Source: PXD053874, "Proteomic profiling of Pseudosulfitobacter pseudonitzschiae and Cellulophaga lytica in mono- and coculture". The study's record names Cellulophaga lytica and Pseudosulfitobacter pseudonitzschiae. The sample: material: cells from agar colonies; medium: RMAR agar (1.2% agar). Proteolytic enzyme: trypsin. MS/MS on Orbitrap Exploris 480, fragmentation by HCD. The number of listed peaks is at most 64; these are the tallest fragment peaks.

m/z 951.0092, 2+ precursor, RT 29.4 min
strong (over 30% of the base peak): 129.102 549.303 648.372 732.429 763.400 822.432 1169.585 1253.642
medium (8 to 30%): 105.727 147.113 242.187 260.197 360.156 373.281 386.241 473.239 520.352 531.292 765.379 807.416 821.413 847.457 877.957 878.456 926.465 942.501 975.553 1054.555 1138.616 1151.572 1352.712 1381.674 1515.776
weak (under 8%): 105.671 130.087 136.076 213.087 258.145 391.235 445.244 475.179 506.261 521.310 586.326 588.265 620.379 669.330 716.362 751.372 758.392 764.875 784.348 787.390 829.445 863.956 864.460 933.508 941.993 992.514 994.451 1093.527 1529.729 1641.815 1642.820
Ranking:
* SGIKYVDYKDPDFLIK (99%)
Mods: none
Precursor mass error: +3.0 ppm
Bond coverage: 12 of 15
Protein's organism: Cellulophaga lytica
Observed mass: 1900.004 Da
Residues whose order the peaks leave open: S1-I3, P11-D12
Interpreted peaks:
129.102	y1-18
130.087	y1-17
136.076	imm. Y
147.113	y1
213.087	int DP
242.187	y2-18
258.145	b3
260.197	y2
360.156	int PDF
373.281	y3
386.241	b4
391.235	int KYV
473.239	int PDFL
506.261	int KYVD
520.352	y4
521.310	a5
531.292	b5-18
549.303	b5
586.326	int PDFLI
620.379	a6
648.372	b6
732.429	y6
758.392	y12^2+
763.400	b7
764.875	b13^2+
765.379	b13^2+ 13C
821.413	b14^2+
822.432	y13^2+
829.445	y7-18
847.457	y7
877.957	b15^2+
878.456	b15^2+ 13C
926.465	b8
942.501	precursor-17^2+
975.553	y8
1054.555	b9
1138.616	y9
1151.572	b10-18
1169.585	b10
1253.642	y10
1352.712	y11
1381.674	b12
1515.776	y12
1641.815	b14
1642.820	b14 13C